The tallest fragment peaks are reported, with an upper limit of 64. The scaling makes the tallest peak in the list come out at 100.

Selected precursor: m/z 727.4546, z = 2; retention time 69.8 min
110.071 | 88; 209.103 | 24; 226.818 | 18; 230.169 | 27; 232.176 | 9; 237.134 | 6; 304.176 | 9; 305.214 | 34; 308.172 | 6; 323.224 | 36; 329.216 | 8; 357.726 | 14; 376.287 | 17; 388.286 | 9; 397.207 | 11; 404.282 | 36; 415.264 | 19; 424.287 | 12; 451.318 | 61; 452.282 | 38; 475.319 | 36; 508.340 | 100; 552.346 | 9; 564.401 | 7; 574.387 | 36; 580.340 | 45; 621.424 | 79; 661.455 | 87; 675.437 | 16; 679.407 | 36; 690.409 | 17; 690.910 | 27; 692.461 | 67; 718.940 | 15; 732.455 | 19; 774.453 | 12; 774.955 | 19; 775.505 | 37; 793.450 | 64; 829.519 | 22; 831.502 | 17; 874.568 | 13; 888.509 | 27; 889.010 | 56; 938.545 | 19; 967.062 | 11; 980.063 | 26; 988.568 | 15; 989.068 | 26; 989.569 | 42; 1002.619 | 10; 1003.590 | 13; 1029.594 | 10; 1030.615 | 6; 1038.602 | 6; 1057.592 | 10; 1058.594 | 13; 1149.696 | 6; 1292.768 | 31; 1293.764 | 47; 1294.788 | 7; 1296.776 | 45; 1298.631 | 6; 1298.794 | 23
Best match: (+304.21)-FQVNPLK(+304.21) (confident)
Formula: C56[13C]14H114N12[15N]4O16 | Monoisotopic mass: 1452.8950 Da | Error: -0.2 ppm | Precursor neutral mass: 1452.895 Da | Residues the ladder does not order: none
Peak identities: whole tag at 305.214, a1 at 424.287, y1 at 451.318, b1 at 452.282, a2 at 552.346, y2 at 564.401, b2 at 580.340, y3 at 661.455, b3 at 679.407, precursor-NH3++ at 718.940, b4 at 793.450, y5 at 874.568, y6 at 1002.619, b6 at 1003.590

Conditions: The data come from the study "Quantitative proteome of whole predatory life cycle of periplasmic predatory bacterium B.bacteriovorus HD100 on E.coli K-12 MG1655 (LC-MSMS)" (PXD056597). Organism(s): Bdellovibrio bacteriovorus HD100. Sample conditions: strain: HD100 and K-12 MG1655; material: cell pellet; genotype: wild type; medium: Ca/HEPES buffer. Digested with trypsin. The mass spectrometer was Orbitrap Fusion Lumos.